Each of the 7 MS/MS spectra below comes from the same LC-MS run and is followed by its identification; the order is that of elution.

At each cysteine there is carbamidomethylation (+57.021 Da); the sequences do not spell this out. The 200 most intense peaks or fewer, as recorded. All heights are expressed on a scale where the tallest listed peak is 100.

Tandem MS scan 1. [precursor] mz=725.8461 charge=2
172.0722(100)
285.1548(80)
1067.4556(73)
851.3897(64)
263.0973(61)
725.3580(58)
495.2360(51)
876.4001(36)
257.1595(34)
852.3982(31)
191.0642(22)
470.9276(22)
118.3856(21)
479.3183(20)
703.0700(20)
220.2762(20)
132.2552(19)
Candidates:
1) GNLVSEPDTYNNK (90%)
Modifications: none | Calculated monoisotopic mass: 1449.6736 Da | Backbone bonds with an ion: 4 of 12
Fragment ions: 172.0722 [b2], 285.1548 [b3], 1067.4556 [y9], 851.3897 [y7], 257.1595 [a3], 852.3982 [y7 isotope]

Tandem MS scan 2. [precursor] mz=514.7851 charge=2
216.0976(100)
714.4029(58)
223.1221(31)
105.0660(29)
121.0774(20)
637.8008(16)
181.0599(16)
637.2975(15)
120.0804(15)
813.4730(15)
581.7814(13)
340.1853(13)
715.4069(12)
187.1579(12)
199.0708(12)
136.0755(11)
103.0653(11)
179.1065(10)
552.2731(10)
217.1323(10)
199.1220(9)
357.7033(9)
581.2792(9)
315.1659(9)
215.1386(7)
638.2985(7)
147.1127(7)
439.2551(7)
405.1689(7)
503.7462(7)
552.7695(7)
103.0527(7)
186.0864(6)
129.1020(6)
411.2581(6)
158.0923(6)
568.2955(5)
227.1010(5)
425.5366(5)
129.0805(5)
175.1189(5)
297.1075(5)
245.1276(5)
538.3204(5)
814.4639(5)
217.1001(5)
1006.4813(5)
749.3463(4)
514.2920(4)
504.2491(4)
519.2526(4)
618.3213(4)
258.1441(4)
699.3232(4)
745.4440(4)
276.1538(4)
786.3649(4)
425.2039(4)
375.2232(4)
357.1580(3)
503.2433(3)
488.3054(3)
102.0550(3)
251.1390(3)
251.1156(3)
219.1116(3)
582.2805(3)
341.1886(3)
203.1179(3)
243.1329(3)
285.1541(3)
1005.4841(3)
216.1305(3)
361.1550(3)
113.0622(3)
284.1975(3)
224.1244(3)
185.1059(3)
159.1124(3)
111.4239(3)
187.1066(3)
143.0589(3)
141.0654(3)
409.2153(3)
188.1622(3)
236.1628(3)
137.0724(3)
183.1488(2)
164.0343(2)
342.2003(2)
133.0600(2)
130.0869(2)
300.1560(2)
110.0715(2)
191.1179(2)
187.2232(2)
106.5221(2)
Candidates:
1) SQVPELVEK (99%)
Modifications: none | Calculated monoisotopic mass: 1027.5550 Da | Backbone bonds with an ion: 6 of 8
Fragment ions: 216.0976 [b2], 714.4029 [y6], 813.4730 [y7], 340.1853 [int. PEL], 715.4069 [y6 isotope], 199.0708 [b2-17], 357.7033 [y6(2+)], 315.1659 [b3], 147.1127 [y1], 439.2551 [int. VPEL], 129.1020 [y1-18], 568.2955 [int. PELVE], 217.1001 [b2 isotope], 258.1441 [y2-18], 276.1538 [y2], 375.2232 [y3], 488.3054 [y4], 102.0550 [imm E], 341.1886 [int. PEL isotope], 342.2003 [int. ELV], 130.0869 [y1-17]

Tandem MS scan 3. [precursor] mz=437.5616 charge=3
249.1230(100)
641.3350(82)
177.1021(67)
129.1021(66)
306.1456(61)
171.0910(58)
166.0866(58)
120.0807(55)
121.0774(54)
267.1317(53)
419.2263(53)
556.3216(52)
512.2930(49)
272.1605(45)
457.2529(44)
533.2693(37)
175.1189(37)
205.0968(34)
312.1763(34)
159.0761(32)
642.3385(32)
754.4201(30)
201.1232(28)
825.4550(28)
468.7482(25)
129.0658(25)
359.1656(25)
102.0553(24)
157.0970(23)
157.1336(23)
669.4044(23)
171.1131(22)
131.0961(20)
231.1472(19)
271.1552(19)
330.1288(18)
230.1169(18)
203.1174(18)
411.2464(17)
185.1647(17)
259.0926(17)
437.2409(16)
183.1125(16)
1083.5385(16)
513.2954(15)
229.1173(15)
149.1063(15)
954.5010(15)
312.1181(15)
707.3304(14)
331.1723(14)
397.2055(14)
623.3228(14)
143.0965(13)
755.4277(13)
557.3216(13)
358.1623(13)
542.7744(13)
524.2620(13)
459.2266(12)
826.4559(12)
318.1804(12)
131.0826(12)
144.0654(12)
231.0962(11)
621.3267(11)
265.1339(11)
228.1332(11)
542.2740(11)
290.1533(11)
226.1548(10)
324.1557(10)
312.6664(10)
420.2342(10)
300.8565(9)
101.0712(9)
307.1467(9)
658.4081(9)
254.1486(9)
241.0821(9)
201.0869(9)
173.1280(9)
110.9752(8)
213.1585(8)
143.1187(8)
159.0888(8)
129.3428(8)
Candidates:
1) AGVEEAIETVHR (99%)
Modifications: none | Calculated monoisotopic mass: 1309.6626 Da | Backbone bonds with an ion: 10 of 11
Fragment ions: 641.3350 [y5], 512.2930 [y4], 533.2693 [y9-18(2+)], 175.1189 [y1], 312.1763 [y2], 642.3385 [y5 isotope], 754.4201 [y6], 825.4550 [y7], 468.7482 [y8-18(2+)], 129.0658 [b2], 102.0553 [imm E], 330.1288 [int. EEA], 411.2464 [y3], 1083.5385 [y9], 513.2954 [y4 isotope], 954.5010 [y8], 312.1181 [int. EEA-18], 623.3228 [y5-18], 755.4277 [y6 isotope], 358.1623 [int. VEE], 542.7744 [y9(2+) isotope], 826.4559 [y7 isotope], 228.1332 [b3], 542.2740 [y9(2+)], 101.0712 [a2]

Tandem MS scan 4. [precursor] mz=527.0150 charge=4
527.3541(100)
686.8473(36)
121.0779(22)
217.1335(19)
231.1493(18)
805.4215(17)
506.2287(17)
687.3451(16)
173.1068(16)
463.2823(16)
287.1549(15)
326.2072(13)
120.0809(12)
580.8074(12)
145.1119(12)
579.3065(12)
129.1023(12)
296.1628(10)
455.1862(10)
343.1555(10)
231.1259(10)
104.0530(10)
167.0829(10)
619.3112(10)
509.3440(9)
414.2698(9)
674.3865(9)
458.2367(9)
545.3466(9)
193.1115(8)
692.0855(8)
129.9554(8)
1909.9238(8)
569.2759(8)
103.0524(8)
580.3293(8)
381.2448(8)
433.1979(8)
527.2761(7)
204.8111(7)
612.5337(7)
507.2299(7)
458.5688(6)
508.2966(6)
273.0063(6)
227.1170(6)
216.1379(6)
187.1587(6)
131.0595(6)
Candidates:
1) KTM[Oxidation]EINPDNQIMEELRK (90%)
Modifications: oxidation on M3 | Calculated monoisotopic mass: 2104.0293 Da | Backbone bonds with an ion: 7 of 16
Fragment ions: 686.8473 [y11(2+)], 805.4215 [y6], 506.2287 [b4], 687.3451 [y11(2+) isotope], 580.8074 [y9(2+)], 129.1023 [y1-18], 455.1862 [int. PDNQ], 104.0530 [imm M], 619.3112 [b5], 674.3865 [y5], 458.2367 [y11(3+)], 545.3466 [y4], 507.2299 [b4 isotope], 458.5688 [y11(3+) isotope]

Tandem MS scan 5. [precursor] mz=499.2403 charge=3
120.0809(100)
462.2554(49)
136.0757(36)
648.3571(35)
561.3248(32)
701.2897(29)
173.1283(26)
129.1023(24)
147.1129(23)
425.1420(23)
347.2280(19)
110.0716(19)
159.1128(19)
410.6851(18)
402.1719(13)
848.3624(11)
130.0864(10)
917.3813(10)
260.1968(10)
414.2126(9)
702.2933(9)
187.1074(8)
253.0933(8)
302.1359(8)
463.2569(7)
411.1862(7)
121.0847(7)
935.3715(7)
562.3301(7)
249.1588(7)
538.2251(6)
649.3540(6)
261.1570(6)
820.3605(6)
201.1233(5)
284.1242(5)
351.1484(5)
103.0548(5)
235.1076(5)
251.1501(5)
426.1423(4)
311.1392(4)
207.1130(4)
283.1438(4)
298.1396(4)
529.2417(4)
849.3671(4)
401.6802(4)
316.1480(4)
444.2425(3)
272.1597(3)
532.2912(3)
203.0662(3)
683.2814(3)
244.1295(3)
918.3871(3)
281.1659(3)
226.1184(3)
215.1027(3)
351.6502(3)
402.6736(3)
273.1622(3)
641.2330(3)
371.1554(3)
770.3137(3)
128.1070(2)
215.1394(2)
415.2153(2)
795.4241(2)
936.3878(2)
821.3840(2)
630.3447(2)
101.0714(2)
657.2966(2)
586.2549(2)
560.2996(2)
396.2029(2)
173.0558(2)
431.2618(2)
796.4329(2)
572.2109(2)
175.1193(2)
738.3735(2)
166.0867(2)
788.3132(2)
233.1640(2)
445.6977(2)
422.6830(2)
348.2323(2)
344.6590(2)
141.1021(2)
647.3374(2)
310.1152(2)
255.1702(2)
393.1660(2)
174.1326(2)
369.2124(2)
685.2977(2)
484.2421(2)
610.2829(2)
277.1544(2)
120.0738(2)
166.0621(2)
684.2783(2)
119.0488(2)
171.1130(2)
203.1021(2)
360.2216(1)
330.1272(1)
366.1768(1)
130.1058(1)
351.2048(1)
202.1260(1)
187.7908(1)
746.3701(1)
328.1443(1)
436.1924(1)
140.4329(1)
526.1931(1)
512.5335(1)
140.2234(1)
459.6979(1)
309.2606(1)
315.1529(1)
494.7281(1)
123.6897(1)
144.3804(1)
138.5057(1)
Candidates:
1) YLHDGDFSVDSLK (99%)
Modifications: none | Calculated monoisotopic mass: 1494.6991 Da | Backbone bonds with an ion: 10 of 12
Fragment ions: 120.0809 [imm F], 462.2554 [y4], 136.0757 [imm Y], 648.3571 [y6], 561.3248 [y5], 701.2897 [b6], 173.1283 [int. SL-28], 129.1023 [y1-18], 147.1129 [y1], 425.1420 [int. HDGD], 347.2280 [y3], 110.0716 [imm H], 159.1128 [int. SV-28], 848.3624 [b7], 130.0864 [y1-17], 917.3813 [b8-18], 260.1968 [y2], 414.2126 [b3], 702.2933 [b6 isotope], 187.1074 [int. SV], 253.0933 [int. HD], 302.1359 [int. SVD], 463.2569 [y4 isotope], 121.0847 [imm F isotope], 562.3301 [y5 isotope], 249.1588 [a2], 820.3605 [a7], 201.1233 [int. SL], 284.1242 [int. SVD-18], 351.1484 [b6(2+)], 235.1076 [int. FS], 251.1501 [int. LH], 426.1423 [int. HDGD isotope], 207.1130 [int. FS-28], 298.1396 [int. DSL-18], 529.2417 [b4], 849.3671 [b7 isotope], 316.1480 [int. DSL], 444.2425 [y4-18], 272.1597 [y5-18(2+)], 203.0662 [int. DS], 683.2814 [b6-18], 918.3871 [b8-18 isotope], 281.1659 [y5(2+)], 215.1027 [int. VD], 351.6502 [b6(2+) isotope], 415.2153 [int. VDSL], 795.4241 [y7], 630.3447 [y6-18], 396.2029 [b3-18], 173.0558 [int. DG], 796.4329 [y7 isotope], 348.2323 [y3 isotope], 310.1152 [int. HDG], 174.1326 [int. SL-28 isotope], 484.2421 [y9(2+)], 610.2829 [y11(2+)], 277.1544 [b2], 684.2783 [b6-18 isotope], 366.1768 [int. LHD], 130.1058 [y1-18 isotope], 202.1260 [int. SL isotope]

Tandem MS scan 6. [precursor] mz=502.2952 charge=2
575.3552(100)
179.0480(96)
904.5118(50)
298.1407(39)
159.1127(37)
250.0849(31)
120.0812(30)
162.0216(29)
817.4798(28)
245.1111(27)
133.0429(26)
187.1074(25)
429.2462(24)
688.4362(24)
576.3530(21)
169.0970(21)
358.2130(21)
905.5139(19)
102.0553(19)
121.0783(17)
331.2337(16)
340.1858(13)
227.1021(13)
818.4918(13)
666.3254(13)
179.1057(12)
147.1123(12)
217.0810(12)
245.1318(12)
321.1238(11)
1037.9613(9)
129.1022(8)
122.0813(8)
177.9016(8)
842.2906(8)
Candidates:
1) VSEIPFLAK (99%)
Modifications: none | Calculated monoisotopic mass: 1002.5750 Da | Backbone bonds with an ion: 6 of 8
Fragment ions: 575.3552 [y5], 904.5118 [y8], 298.1407 [b3-18], 159.1127 [a2], 120.0812 [imm F], 817.4798 [y7], 187.1074 [b2], 429.2462 [int. PFLA], 688.4362 [y6], 169.0970 [b2-18], 358.2130 [int. IPF], 905.5139 [y8 isotope], 102.0553 [imm E], 331.2337 [y3], 340.1858 [int. EIP], 147.1123 [y1], 217.0810 [int. SE], 129.1022 [y1-18]

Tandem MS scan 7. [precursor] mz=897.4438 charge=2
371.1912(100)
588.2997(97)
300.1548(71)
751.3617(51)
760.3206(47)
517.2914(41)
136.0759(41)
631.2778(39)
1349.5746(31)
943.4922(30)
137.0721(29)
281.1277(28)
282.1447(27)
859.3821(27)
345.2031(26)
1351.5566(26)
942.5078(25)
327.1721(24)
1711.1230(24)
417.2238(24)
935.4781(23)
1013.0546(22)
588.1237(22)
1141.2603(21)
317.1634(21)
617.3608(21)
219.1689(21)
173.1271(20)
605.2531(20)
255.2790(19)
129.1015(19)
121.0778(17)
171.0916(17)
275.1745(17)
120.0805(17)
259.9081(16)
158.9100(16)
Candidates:
1) [Acetyl]-GSIAMEEVAIYPSEQK (90%)
Modifications: acetylation on the N-terminus | Calculated monoisotopic mass: 1792.8553 Da | Backbone bonds with an ion: 8 of 15
Fragment ions: 371.1912 [b4], 588.2997 [y5], 300.1548 [b3], 751.3617 [y6], 760.3206 [b7], 136.0759 [imm Y], 631.2778 [b6], 282.1447 [b3-18], 859.3821 [b8], 935.4781 [y8], 129.1015 [y1-18], 275.1745 [y2]

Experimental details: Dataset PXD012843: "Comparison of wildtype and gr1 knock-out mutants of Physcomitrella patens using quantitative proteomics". The sample comes from Physcomitrium patens. Sample details: material: protonema; treatment: high light; time: 1 h; mixed genotypes: wild type background (plastid roGFP2 sensor line) and gr1 knockout. Proteins were subjected to digestion with trypsin. How were the spectra acquired? On Q Exactive, using HCD.